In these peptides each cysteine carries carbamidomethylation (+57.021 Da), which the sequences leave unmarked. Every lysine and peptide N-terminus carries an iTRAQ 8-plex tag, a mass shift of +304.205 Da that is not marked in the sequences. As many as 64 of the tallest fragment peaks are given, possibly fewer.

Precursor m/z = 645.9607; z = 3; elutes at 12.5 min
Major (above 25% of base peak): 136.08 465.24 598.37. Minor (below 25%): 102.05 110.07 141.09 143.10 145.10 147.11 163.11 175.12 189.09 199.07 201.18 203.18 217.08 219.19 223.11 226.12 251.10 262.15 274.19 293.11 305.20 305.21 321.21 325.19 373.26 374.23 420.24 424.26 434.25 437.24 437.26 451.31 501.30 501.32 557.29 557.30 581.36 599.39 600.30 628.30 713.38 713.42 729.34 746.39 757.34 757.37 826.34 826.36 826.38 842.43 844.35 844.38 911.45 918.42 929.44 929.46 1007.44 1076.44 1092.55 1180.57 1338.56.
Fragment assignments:
175.12,y1
274.19,y2
373.26,y3
501.32,y4
598.37,y5
713.38,y6
842.43,y7
929.46,y8
1092.55,y9
465.24,b1
628.30,b2
757.34,b3
844.38,b4
1007.44,b5
1338.56,b8
911.45,y8-H2O
826.36,b4-H2O
437.24,a1
600.30,a2
729.34,a3
223.11,int. SY-CO
226.12,int. PQ
251.10,int. SY
293.11,int. YE
325.19,int. PQV
424.26,int. PQVV
102.05,E immonium
136.08,Y immonium
305.21,tag ion
Ranking:
* CYESYSEDPQVVR (99%)
Molecular formula: C76[13C]7H126N21[15N]O29S | Calculated mass: 1934.8987 Da | Mass error: -19.8 ppm | Explained intensity: 65% | Bond coverage: 12 of 12 | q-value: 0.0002 | Measured neutral mass: 1934.860 Da | Stretches of unproven order: none

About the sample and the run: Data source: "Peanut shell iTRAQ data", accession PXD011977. Species sampled: Arachis hypogaea. The digestion used trypsin. The mass spectrometer was TripleTOF 5600.